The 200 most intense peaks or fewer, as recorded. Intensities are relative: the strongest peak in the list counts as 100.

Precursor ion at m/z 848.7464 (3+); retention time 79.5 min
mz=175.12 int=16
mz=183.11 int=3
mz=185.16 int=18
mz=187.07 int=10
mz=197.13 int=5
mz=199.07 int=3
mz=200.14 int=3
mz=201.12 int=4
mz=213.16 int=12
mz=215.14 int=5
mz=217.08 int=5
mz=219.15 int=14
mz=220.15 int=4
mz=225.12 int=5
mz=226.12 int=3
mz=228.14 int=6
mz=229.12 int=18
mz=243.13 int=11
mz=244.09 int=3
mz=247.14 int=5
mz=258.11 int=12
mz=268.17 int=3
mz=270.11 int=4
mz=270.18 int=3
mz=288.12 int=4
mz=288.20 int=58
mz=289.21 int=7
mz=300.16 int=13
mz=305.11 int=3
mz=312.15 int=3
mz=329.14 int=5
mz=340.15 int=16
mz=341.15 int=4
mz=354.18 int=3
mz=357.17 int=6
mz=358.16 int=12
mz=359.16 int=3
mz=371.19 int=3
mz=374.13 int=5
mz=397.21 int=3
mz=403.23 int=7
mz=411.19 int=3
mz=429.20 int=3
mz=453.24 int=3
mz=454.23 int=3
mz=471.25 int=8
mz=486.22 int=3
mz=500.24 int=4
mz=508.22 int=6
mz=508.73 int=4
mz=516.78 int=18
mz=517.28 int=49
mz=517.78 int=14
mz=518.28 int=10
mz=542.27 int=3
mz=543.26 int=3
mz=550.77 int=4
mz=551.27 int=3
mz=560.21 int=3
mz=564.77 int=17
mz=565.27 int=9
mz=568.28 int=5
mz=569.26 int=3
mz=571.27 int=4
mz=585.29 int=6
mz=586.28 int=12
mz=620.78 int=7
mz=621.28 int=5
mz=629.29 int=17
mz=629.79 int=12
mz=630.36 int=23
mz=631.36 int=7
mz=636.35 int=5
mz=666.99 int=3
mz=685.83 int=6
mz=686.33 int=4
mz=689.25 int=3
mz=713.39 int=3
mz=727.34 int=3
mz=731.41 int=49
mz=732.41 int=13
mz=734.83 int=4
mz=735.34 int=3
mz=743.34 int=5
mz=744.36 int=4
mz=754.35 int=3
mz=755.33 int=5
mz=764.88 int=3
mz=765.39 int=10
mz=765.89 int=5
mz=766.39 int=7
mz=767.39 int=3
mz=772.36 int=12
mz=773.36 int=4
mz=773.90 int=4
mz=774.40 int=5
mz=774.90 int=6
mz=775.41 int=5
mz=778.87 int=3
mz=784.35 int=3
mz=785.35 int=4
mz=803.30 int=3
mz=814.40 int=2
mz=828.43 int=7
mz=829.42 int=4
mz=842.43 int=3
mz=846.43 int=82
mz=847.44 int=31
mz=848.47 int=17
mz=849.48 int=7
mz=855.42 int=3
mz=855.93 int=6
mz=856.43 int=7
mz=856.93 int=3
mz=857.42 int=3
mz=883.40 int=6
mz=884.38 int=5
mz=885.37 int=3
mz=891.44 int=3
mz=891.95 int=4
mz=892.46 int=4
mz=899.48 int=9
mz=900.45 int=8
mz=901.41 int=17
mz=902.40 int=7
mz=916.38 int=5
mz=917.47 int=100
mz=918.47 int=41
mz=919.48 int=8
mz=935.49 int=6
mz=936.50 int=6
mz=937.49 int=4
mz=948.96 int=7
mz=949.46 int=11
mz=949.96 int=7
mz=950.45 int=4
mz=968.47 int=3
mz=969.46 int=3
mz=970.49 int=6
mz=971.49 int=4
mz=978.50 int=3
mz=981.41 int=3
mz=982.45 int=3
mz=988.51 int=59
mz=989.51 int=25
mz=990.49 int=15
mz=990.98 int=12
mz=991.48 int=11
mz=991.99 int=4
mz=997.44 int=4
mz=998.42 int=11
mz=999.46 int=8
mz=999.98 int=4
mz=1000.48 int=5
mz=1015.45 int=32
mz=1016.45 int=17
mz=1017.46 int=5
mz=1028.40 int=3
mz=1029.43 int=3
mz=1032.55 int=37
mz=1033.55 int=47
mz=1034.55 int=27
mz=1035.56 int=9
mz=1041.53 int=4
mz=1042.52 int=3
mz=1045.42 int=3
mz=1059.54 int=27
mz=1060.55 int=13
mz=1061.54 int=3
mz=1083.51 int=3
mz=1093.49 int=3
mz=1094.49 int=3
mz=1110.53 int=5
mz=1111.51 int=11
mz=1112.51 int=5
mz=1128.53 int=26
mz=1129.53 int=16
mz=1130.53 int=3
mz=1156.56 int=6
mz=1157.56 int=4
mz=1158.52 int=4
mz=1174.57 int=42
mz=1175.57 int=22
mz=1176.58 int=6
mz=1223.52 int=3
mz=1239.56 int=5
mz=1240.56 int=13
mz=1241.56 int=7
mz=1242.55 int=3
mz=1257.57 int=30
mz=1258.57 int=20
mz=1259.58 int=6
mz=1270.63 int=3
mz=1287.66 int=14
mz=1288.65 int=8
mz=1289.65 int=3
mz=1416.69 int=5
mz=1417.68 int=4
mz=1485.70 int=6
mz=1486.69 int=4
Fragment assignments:
175.12 → y1
185.16 → a2
187.07 → int(DA)
197.13 → int(TI-H2O)
199.07 → int(DT-H2O)
200.14 → int(NL-CO)
201.12 → int(ID-CO)
213.16 → b2
215.14 → int(TI)
217.08 → int(DT)
225.12 → int(LE-H2O)
228.14 → int(NL)
229.12 → int(ID)
243.13 → int(LE)
244.09 → int(EN)
258.11 → int(DAA)
270.18 → b3
288.20 → y2
289.21 → y2 M+1
300.16 → int(IDA)
329.14 → int(DAAA)
340.15 → int(EID-H2O)
358.16 → int(EID)
359.16 → int(AADT)
371.19 → int(IDAA)
374.13 → int(GSND)
403.23 → y3
429.20 → int(EIDA)
454.23 → b5-NH3
486.22 → int(ENLE)
500.24 → y4-NH3
517.28 → y4
518.28 → y4 M+1
543.26 → int(WENL)
568.28 → b6-H2O
569.26 → b6-NH3
586.28 → b6
713.39 → y6-H2O
731.41 → y6
732.41 → y6 M+1
744.36 → a7
754.35 → b7-H2O
755.33 → b7-NH3
765.39 → y14^2
765.89 → y14^2 M+1
766.39 → y14^2 M+2
772.36 → b7
773.36 → b7 M+1
828.43 → y7-H2O
846.43 → y7
847.44 → y7 M+1
883.40 → b8-H2O
884.38 → b8-NH3
885.37 → b8-NH3 M+1
900.45 → y8-NH3
901.41 → b8
902.40 → b8 M+1
917.47 → y8
918.47 → y8 M+1
919.48 → y8 M+2
970.49 → y9-H2O
971.49 → y9-H2O M+1
988.51 → y9
989.51 → y9 M+1
997.44 → b9-H2O
998.42 → b9-NH3
1015.45 → b9
1016.45 → b9 M+1
1041.53 → y10-H2O
1042.52 → y10-NH3
1059.54 → y10
1060.55 → y10 M+1
1111.51 → b10-NH3
1112.51 → b10-NH3 M+1
1128.53 → b10
1129.53 → b10 M+1
1130.53 → b10 M+2
1156.56 → y11-H2O
1157.56 → y11-H2O M+1
1174.57 → y11
1175.57 → y11 M+1
1176.58 → y11 M+2
1239.56 → b11-H2O
1240.56 → b11-NH3
1241.56 → b11-NH3 M+1
1242.55 → b11-NH3 M+2
1257.57 → b11
1258.57 → b11 M+1
1259.58 → b11 M+2
1270.63 → y12-NH3
1287.66 → y12
1288.65 → y12 M+1
1289.65 → y12 M+2
1416.69 → y13
1485.70 → b13
1486.69 → b13 M+1
Assignment: LVGSNDWENLEIDAAADTINDLR
Estimated confidence: 99%
Chemical formula: C108H170N30O41; Monoisotopic mass: 2543.2140 Da; Explained intensity: 65%; Backbone bonds with an ion: 18 of 22; From protein: glutathione transferase (PSYICH_LOCUS1989, A0A9P0G3H6); Precursor neutral mass: 2543.217 Da; Residues the ladder does not order: L1-V2, S4-D6, T18-I19

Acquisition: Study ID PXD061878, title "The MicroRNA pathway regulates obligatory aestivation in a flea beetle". Sample: Psylliodes chrysocephalus. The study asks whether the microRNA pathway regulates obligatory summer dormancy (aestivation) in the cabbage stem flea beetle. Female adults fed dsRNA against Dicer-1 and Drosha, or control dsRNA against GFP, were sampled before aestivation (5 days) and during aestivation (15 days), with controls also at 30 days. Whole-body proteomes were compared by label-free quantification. Experimental condition: material: whole body, adult females (pool of 4). The peptides come from proteins digested with trypsin. Note that the data were acquired on Q Exactive with HCD fragmentation.